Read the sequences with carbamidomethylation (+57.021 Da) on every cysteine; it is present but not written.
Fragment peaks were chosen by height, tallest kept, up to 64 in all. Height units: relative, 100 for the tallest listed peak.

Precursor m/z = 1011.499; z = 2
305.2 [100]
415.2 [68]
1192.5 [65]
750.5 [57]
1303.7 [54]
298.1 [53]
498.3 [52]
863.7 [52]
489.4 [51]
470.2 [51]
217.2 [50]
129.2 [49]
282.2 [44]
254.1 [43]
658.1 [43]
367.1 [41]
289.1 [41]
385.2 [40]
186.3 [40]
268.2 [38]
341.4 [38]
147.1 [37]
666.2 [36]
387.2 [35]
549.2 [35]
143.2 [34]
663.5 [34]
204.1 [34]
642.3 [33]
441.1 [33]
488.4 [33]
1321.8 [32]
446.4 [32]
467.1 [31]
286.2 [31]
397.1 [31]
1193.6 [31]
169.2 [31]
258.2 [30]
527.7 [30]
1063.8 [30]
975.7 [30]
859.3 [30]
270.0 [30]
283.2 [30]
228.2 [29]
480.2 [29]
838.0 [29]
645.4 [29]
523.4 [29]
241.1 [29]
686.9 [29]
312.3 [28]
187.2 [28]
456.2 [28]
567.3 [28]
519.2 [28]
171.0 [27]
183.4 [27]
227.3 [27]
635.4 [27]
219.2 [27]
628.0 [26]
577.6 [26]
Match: EGLDTSVQEAELSSSAITGK
Certainty: 99%
Alternative assignments: none in contention
Calculated monoisotopic mass: 2020.9801 Da | Explained intensity: 36% | Bonds covered: 9 of 19 | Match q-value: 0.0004
Assignments:
- 129.2: y1-H2O+
- 147.1: y1+
- 169.2: b2-H2O+
- 186.3: y2-H2O+
- 204.1: y2+
- 282.2: b3-H2O+
- 305.2: y3+
- 387.2: a4+
- 397.1: b4-H2O+
- 415.2: b4+
- 489.4: y5+
- 498.3: b5-H2O+
- 523.4: y11-H2O++
- 645.4: y7-H2O+
- 663.5: y7+
- 750.5: y8+
- 1063.8: y11+
- 1192.5: y12+
- 1193.6: y12+ M+1

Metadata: The sample was prepared from Rattus norvegicus. The peptides come from proteins digested with trypsin. Data were collected on Orbitrap Fusion. Fragment m/z values are accurate only to about 0.5.